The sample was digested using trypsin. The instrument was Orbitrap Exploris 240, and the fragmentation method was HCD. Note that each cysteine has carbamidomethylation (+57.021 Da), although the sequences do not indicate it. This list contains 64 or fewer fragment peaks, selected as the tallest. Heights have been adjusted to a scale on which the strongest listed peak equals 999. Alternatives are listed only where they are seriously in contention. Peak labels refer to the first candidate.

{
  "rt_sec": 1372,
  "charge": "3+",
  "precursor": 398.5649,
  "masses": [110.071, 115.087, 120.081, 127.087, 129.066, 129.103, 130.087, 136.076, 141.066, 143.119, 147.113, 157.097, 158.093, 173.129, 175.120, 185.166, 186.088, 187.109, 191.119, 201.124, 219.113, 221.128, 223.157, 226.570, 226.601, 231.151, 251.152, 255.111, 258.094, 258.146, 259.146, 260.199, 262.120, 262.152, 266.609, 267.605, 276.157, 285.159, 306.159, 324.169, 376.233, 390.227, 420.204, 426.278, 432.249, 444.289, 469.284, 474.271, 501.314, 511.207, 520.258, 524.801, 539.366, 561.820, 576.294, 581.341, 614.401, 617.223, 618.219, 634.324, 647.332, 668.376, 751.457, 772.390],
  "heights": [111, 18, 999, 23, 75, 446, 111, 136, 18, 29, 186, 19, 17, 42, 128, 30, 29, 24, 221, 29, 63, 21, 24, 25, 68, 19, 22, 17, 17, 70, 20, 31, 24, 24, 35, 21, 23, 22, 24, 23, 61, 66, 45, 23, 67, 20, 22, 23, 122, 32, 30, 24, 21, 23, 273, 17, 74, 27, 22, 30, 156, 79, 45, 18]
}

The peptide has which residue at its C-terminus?
R (arginine).

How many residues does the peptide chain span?
Length: 12 residues.

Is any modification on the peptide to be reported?
No modification to report.

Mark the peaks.
| m/z | ion |
|---|---|
| 110.071 | immonium H |
| 129.066 | b2 |
| 158.093 | y1-NH3 |
| 175.120 | y1 |
| 376.233 | y7++ |
| 444.289 | y4 |
| 469.284 | y9++ |
| 501.314 | y5 |
| 524.801 | y10-NH3++ |
| 561.820 | y11++ |
| 614.401 | y6 |
| 751.457 | y7 |

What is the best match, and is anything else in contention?
AGQSVHIGGLVR
Posterior probability: 0.99
Could also be: -

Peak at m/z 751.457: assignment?
That peak, m/z 751.457, is y7: the last 7 residues (HIGGLVR), charge 1+.

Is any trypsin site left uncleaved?
It has none.

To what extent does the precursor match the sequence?
theoretical_mz=398.5632; error=+4.4 ppm.

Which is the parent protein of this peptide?
GTP-binding protein BRASSINAZOLE INSENSITIVE PALE GREEN 2, chloroplastic (BPG2, Q8W4I6), residues 487 to 498; number of other genes with the same peptide: 3.